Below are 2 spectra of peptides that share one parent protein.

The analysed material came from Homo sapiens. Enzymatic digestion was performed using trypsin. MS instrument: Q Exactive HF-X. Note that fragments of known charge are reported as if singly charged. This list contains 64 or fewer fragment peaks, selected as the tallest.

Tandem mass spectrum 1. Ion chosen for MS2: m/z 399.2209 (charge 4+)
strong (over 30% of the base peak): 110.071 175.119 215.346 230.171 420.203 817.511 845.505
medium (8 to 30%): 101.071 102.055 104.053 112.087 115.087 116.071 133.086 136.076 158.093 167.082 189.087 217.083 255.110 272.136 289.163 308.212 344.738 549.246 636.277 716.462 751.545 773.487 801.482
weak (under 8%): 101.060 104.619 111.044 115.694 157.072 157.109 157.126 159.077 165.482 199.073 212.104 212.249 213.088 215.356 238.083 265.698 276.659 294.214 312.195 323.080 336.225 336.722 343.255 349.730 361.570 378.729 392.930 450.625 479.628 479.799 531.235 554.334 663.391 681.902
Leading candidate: RTK[TMT6plex]TEISEMNR - near certain
Fragment ions:
817.511  a5+
845.505  b5+
230.171  tag ion
175.119  y1+
420.203  y3+
102.055  immonium E
272.136  y2-NH3+
112.087  immonium R-NH3
104.053  immonium M
716.462  b4+
636.277  y5+
289.163  y2+
158.093  y1-NH3+
308.212  b3++
549.246  y4+
349.730  b4-H2O++
531.235  y4-H2O+
479.799  b6++
157.109  y1-H2O+

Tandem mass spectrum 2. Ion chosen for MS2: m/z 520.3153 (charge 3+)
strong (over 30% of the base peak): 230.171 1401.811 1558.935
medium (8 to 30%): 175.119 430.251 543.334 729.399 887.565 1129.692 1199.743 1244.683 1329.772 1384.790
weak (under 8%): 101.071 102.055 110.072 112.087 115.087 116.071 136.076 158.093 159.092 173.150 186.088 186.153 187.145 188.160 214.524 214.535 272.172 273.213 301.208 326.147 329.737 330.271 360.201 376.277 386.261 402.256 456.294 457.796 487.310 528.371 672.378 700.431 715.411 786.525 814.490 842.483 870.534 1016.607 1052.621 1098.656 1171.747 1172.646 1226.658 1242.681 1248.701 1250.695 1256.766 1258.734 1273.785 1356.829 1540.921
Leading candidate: [TMT6plex]-AEIEGLK[TMT6plex]GQR - near certain
Fragment ions:
1558.935  prec+
230.171  tag ion
175.119  y1+
430.251  b2+
887.565  y6+
1199.743  b7+
543.334  b3+
729.399  b5+
1129.692  y8+
1258.734  y9+
301.208  b1+
1256.766  b8+
672.378  b4+
158.093  y1-NH3+
102.055  immonium E
1171.747  a7+
112.087  immonium R-NH3
1016.607  y7+
273.213  a1+
842.483  b6+
402.256  a2+
101.071  immonium Q
700.431  y4-NH3+
870.534  y6-NH3+
360.201  y3+
528.371  internal GLK[TMT6plex]
814.490  a6+

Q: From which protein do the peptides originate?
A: Keratin, type II cytoskeletal 8 (KRT8, P05787).

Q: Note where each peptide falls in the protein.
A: RTKTEISEMNR (302-312), AEIEGLKGQR (319-328).

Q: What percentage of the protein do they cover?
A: covered=21; length=483 residues; coverage=4%